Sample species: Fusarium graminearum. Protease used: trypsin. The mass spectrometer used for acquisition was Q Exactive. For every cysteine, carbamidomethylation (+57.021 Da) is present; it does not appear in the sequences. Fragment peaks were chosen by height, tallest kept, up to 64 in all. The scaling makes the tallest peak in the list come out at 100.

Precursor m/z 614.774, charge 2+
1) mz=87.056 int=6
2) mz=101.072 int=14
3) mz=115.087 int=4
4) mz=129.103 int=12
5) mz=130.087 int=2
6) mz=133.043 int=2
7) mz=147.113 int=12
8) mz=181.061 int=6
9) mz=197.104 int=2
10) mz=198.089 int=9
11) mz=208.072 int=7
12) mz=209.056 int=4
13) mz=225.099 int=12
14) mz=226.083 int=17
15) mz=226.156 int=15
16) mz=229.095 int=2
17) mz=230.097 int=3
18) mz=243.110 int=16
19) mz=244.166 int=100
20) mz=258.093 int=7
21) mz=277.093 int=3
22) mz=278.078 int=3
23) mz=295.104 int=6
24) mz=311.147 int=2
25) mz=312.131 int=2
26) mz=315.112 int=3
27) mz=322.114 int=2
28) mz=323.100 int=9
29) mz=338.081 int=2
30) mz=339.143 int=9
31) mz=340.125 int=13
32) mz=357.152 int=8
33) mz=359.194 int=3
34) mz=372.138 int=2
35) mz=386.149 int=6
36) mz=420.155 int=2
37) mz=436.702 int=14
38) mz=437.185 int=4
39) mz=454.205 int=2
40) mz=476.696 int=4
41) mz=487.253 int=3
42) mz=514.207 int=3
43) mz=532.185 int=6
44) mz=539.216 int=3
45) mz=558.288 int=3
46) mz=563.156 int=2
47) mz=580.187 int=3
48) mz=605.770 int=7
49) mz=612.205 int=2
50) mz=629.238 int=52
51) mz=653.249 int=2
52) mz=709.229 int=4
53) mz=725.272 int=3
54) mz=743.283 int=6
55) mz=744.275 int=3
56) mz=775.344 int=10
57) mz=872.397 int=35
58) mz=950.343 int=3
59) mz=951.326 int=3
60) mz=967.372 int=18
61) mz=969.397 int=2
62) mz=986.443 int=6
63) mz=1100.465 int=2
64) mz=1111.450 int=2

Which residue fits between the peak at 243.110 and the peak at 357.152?
The spacing comes out at 114.042. That corresponds to asparagine (N), residue mass 114.043.

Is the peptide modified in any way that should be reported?
No, nothing to report.

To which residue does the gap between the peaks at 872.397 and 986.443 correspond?
The separation is 114.046, consistent with asparagine (N) at residue mass 114.043.

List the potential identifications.
QNNPCGAQDPK (0.99)

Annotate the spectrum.
immonium N at 87.056, a1 at 101.072, y1-H2O at 129.103, y1-NH3 at 130.087, immonium C(cam) at 133.043, y1 at 147.113, b2-H2O at 225.099, b2-NH3 at 226.083, y2-H2O at 226.156, int. NN at 229.095, int. PC-CO at 230.097, b2 at 243.110, y2 at 244.166, int. PC at 258.093, int. PCG at 315.112, b3-H2O at 339.143, b3-NH3 at 340.125, b3 at 357.152, y3 at 359.194, int. NPC at 372.138, int. PCGA at 386.149, y8²⁺ at 436.702, b4 at 454.205, y4 at 487.253, int. PCGAQ at 514.207, y5 at 558.288, p-H2O²⁺ at 605.770, int. PCGAQD at 629.238, b6-H2O at 653.249, b7-NH3 at 725.272, y7 at 775.344, y8 at 872.397, b9-H2O at 967.372, y9 at 986.443

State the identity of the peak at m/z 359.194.
You are looking at y3 at m/z 359.194, which corresponds to the last 3 residues (DPK), charge 1+.